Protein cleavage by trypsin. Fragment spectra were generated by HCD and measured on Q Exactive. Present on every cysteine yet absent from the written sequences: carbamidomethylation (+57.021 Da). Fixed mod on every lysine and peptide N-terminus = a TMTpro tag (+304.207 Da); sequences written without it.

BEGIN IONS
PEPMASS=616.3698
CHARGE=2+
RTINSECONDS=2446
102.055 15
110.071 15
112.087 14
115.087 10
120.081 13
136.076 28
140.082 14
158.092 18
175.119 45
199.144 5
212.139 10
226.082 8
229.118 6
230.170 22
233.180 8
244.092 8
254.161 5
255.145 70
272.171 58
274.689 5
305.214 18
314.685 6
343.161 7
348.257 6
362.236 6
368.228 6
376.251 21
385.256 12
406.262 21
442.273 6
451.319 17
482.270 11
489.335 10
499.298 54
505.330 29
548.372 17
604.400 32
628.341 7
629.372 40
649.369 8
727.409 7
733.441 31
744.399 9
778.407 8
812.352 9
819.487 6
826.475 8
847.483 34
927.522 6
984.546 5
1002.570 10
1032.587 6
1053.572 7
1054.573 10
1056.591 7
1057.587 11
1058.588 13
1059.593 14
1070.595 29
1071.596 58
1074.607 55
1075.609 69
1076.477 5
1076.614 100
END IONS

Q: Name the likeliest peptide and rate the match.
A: TVVENLPR
Est. probability: 99%

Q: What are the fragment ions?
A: E immonium (102.055), R-NH3 immonium (112.087), y1-NH3+ (158.092), y1+ (175.119), y2-H2O+ (254.161), y2-NH3+ (255.145), y2+ (272.171), whole tag (305.214), int(VEN) (343.161), y3-NH3+ (368.228), y3+ (385.256), b1+ (406.262), y4-NH3+ (482.270), y4+ (499.298), b2+ (505.330), b3+ (604.400), y5+ (628.341), y6+ (727.409), b4+ (733.441), a5+ (819.487), y7+ (826.475), b5+ (847.483)